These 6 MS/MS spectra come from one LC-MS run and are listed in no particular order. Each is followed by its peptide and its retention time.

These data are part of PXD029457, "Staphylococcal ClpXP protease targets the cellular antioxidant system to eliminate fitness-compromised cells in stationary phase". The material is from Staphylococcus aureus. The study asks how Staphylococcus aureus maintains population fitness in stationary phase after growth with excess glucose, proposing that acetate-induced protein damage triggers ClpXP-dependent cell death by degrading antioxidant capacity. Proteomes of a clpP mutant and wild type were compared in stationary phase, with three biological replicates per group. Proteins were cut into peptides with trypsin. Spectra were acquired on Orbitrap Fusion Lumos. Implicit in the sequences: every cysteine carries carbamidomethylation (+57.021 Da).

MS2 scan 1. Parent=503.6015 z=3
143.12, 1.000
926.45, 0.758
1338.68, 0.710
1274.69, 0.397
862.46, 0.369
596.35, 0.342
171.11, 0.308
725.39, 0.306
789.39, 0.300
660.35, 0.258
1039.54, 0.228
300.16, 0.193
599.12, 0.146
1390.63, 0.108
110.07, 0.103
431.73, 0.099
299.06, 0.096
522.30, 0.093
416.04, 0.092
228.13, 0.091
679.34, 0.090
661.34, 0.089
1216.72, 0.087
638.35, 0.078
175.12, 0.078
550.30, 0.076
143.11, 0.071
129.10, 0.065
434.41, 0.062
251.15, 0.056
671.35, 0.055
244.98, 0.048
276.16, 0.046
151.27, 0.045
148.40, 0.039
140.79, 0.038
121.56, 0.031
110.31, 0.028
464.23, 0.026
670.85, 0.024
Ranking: {"GIGLEIHEGPM(ox)LAR": 0.98}
Ion assignments: 110.07 (imm. H), 143.12 (a2), 171.11 (b2), 175.12 (y1), 228.13 (b3), 251.15 (int IH), 300.16 (int GLE), 596.35 (y6-CH4SO), 660.35 (y6), 661.34 (y12-NH3²⁺), 725.39 (y7-CH4SO), 789.39 (y7), 862.46 (y8-CH4SO), 926.45 (y8), 1039.54 (y9), 1274.69 (y12-CH4SO), 1338.68 (y12)
Eluted at 43.3 min

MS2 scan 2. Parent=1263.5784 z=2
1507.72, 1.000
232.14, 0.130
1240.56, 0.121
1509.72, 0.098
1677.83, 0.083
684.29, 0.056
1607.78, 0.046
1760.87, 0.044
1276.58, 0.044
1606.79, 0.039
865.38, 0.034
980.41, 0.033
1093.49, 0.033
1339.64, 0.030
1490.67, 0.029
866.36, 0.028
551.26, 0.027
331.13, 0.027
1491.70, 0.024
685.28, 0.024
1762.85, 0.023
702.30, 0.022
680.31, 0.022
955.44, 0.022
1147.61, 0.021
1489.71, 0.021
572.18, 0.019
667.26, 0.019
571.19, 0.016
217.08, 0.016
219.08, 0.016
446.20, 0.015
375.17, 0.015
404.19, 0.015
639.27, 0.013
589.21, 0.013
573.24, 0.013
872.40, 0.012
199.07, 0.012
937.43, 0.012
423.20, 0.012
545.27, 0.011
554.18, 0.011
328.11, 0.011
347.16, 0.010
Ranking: {"EESENIM(ox)AVPAVFLNGEEFGN(deam)GR": 0.98}
Ion assignments: 199.07 (int ES-H2O), 217.08 (int ES), 219.08 (int M(ox)A), 232.14 (y2), 328.11 (b3-H2O), 331.13 (int SEN), 347.16 (y3), 375.17 (int NIM(ox)), 404.19 (y4), 551.26 (y5), 571.19 (b5-H2O), 572.18 (b5-NH3), 589.21 (b5), 680.31 (y6), 684.29 (b6-H2O), 685.28 (b6-NH3), 702.30 (b6), 866.36 (y8), 955.44 (b9-CH4SO), 980.41 (y9), 1093.49 (y10), 1240.56 (y11), 1339.64 (y12), 1489.71 (y14-H2O), 1507.72 (y14), 1606.79 (y15), 1677.83 (y16), 1760.87 (y17-CH4SO)
Eluted at 120.3 min

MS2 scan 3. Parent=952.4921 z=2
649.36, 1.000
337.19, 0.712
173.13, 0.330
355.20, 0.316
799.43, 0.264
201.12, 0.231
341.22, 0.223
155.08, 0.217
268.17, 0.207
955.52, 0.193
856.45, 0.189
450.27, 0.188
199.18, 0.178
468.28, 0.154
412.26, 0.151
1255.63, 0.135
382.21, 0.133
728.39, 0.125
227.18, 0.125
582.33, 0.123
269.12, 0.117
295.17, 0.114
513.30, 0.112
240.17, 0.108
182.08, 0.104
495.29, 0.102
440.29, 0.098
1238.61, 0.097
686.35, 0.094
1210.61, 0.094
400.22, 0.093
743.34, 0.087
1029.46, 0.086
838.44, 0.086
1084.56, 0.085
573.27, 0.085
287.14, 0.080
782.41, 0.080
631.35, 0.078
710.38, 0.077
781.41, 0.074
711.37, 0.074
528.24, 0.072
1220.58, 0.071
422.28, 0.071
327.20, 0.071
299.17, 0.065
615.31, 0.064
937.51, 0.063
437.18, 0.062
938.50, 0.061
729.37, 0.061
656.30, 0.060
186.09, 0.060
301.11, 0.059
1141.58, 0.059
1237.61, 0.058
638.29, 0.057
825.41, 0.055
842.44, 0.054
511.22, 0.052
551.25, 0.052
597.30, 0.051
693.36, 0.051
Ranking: {"IINATSQAGVEGNPGLSLY": 0.99}
Ion assignments: 155.08 (int PG), 173.13 (int LS-CO), 182.08 (y1), 186.09 (int NA), 199.18 (a2), 201.12 (int LS), 227.18 (b2), 268.17 (int PGL), 269.12 (int GNP), 287.14 (int NAT), 295.17 (y2), 299.17 (int INA), 301.11 (int EGN), 341.22 (b3), 355.20 (int PGLS), 382.21 (int NPGL), 400.22 (int INAT), 412.26 (b4), 468.28 (int PGLSL), 495.29 (b5-H2O), 513.30 (b5), 582.33 (b6-H2O), 631.35 (y6-H2O), 649.36 (y6), 710.38 (b7-H2O), 711.37 (b7-NH3), 728.39 (b7), 781.41 (b8-H2O), 782.41 (b8-NH3), 799.43 (b8), 838.44 (b9-H2O), 856.45 (b9), 937.51 (b10-H2O), 938.50 (b10-NH3), 955.52 (b10), 1084.56 (b11), 1141.58 (b12), 1237.61 (b13-H2O), 1238.61 (b13-NH3), 1255.63 (b13)
Eluted at 98.1 min

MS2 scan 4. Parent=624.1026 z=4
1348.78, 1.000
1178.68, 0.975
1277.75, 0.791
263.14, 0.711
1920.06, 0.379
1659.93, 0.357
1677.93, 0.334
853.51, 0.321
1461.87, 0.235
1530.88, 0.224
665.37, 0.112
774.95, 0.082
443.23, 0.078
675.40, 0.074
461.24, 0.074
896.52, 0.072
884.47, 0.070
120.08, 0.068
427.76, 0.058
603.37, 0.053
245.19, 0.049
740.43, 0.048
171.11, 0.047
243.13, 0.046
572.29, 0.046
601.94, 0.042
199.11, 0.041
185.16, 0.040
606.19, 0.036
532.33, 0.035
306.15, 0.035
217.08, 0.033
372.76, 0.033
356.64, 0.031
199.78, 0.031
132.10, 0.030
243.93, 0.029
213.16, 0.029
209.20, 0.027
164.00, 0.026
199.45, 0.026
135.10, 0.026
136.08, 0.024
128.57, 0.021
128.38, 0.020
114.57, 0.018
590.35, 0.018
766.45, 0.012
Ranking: {"RPVHLHLPIDVAISEIEIPTPF": 0.99}
Ion assignments: 120.08 (imm. F), 171.11 (int VA), 199.11 (int PT), 217.08 (int SE), 243.13 (int EI), 263.14 (y2), 443.23 (y4-H2O), 461.24 (y4), 532.33 (b9²⁺), 603.37 (b5), 740.43 (b6), 766.45 (b14-NH3²⁺), 774.95 (b14²⁺), 853.51 (b7), 1178.68 (b10), 1277.75 (b11), 1348.78 (b12), 1461.87 (b13), 1530.88 (b14-H2O), 1659.93 (b15-H2O), 1677.93 (b15), 1920.06 (b17)
Eluted at 124.2 min

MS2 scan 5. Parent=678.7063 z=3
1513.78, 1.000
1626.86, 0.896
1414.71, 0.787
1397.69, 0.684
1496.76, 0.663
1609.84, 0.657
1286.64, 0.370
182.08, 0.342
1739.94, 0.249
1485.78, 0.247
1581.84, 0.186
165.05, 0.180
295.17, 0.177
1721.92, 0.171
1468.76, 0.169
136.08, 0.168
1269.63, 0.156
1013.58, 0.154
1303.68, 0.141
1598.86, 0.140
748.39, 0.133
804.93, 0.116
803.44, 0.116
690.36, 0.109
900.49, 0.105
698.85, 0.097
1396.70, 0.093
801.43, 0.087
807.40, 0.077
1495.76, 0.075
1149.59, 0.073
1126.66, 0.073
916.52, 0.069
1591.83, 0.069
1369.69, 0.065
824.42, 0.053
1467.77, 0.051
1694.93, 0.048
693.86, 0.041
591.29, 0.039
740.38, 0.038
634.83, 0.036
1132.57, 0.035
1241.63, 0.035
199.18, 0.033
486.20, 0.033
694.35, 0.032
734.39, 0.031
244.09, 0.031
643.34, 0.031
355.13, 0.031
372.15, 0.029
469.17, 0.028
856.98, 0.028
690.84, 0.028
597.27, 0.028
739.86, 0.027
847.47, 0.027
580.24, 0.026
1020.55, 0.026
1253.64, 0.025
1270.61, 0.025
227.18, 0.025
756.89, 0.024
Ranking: {"QDQNKPLPVEHQVLIIY": 0.99}
Ion assignments: 136.08 (imm. Y), 182.08 (y1), 199.18 (int LI-CO), 227.18 (int LI), 244.09 (b2), 295.17 (y2), 355.13 (b3-NH3), 372.15 (b3), 469.17 (b4-NH3), 486.20 (b4), 591.29 (int PVEHQ), 634.83 (b11-H2O²⁺), 690.36 (int PVEHQV), 698.85 (b12-H2O²⁺), 748.39 (b13-H2O²⁺), 804.93 (b14-H2O²⁺), 807.40 (b7-NH3), 824.42 (b7), 1020.55 (b9), 1132.57 (b10-NH3), 1149.59 (b10), 1269.63 (b11-NH3), 1286.64 (b11), 1396.70 (b12-H2O), 1397.69 (b12-NH3), 1414.71 (b12), 1485.78 (a13), 1495.76 (b13-H2O), 1496.76 (b13-NH3), 1513.78 (b13), 1598.86 (a14), 1609.84 (b14-NH3), 1626.86 (b14), 1721.92 (b15-H2O), 1739.94 (b15)
Eluted at 70.5 min

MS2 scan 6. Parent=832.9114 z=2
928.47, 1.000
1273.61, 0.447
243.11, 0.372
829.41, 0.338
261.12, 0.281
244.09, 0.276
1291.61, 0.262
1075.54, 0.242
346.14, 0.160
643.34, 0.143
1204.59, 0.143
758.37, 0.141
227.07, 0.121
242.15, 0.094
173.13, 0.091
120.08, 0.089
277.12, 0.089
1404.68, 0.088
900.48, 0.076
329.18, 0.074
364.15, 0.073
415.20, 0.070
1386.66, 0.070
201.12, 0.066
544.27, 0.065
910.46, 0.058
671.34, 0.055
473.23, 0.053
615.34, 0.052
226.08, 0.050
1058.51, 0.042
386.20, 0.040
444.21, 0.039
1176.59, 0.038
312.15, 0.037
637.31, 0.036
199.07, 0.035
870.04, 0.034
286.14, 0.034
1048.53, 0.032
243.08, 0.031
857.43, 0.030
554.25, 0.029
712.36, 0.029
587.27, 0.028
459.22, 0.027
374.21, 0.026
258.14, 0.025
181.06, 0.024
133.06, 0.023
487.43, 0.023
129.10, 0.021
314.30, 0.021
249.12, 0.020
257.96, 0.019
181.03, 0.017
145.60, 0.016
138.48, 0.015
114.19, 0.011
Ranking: {"KEAGSAVDAVFESIQN": 0.99}
Ion assignments: 120.08 (imm. F), 133.06 (y1), 173.13 (int SI-CO), 201.12 (int SI), 242.15 (int IQ), 243.11 (y2-H2O), 244.09 (y2-NH3), 249.12 (int FE-CO), 258.14 (b2), 261.12 (y2), 277.12 (int FE), 286.14 (int AVD), 312.15 (b3-NH3), 329.18 (b3), 346.14 (int FES-H2O), 364.15 (int FES), 374.21 (y3), 386.20 (b4), 415.20 (b9²⁺), 444.21 (y4-NH3), 473.23 (b5), 544.27 (b6), 637.31 (b13-H2O²⁺), 643.34 (b7), 758.37 (b8), 829.41 (b9), 900.48 (a10), 910.46 (b10-H2O), 928.47 (b10), 1058.51 (b11-NH3), 1075.54 (b11), 1176.59 (a12), 1204.59 (b12), 1273.61 (b13-H2O), 1291.61 (b13), 1404.68 (b14)
Eluted at 78.0 min